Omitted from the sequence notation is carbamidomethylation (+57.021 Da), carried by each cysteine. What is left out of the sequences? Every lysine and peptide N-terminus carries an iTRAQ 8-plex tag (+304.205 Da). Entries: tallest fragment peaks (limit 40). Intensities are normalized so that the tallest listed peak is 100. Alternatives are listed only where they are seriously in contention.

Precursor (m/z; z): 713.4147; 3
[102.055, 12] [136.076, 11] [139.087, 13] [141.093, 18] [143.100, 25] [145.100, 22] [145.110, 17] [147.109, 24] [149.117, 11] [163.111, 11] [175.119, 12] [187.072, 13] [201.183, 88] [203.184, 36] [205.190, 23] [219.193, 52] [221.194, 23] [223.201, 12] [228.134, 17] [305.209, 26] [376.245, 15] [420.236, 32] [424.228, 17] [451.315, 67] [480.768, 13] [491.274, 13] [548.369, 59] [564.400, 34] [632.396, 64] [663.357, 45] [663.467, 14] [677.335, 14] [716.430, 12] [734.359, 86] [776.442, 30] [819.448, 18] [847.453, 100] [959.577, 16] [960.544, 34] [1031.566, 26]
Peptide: N(+0.98)DGAAILAAVSSIAQK (65%)
Assigned peaks: 305.209 intact tag; 420.236 b1; 451.315 y1; 734.359 b5; 819.448 a6; 847.453 b6; 960.544 b7; 1031.566 b8

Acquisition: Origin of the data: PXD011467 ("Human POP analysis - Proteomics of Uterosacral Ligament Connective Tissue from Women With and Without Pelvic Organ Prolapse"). The sample derives from Homo sapiens. Sample details: material: uterosacral ligament connective tissue. Cleavage enzyme: trypsin. MS/MS acquired on Q Exactive.